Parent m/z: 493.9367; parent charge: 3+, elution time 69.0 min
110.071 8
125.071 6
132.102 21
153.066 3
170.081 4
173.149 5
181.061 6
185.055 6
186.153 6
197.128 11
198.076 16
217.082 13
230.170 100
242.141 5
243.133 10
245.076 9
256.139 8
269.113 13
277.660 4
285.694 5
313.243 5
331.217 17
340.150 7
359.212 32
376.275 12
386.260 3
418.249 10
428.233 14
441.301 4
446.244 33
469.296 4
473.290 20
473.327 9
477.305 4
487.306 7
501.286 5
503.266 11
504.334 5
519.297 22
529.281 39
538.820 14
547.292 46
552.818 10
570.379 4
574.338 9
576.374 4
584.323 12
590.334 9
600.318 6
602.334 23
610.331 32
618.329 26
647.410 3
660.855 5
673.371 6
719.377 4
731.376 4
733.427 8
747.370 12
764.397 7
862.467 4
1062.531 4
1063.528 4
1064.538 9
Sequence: (tmt)-ESTAEK(tmt)DEL
Estimated confidence: confident
Elemental formula: C57[13C]8H108N12[15N]2O24 | Calculated monoisotopic mass: 1478.7870 Da | Mass error: +0.9 ppm | Matched intensity: 70% | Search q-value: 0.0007 | Precursor neutral mass: 1478.788 Da | Order not fixed by the main ion series: none
Fragment matches: y1 (132.102), internal-DE-CO (217.082), whole tag (230.170), y2-H2O (243.133), internal-DE (245.076), a1 (331.217), b1 (359.212), a2 (418.249), b2-H2O (428.233), b2 (446.244), internal-EK(tmt)-H2O (469.296), internal-K(tmt)D (473.290), internal-EK(tmt) (487.306), a3 (519.297), b3-H2O (529.281), b3 (547.292), b6²⁺ (552.818), internal-EK(tmt)D-H2O (584.323), a4 (590.334), b4-H2O (600.318), internal-EK(tmt)D (602.334), b7²⁺ (610.331), b4 (618.329), internal-AEK(tmt)D (673.371), a5 (719.377), internal-EK(tmt)DE (731.376), y4 (733.427), b5 (747.370), y5 (862.467)

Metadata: organism=Homo sapiens. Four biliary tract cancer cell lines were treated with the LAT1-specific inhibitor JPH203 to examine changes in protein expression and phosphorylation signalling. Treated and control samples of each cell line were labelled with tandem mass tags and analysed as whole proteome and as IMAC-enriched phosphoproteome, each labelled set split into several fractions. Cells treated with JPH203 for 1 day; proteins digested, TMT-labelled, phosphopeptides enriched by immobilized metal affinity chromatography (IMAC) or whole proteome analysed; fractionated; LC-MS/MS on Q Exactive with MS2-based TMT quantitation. The proteins had been digested by trypsin. MS used: Q Exactive.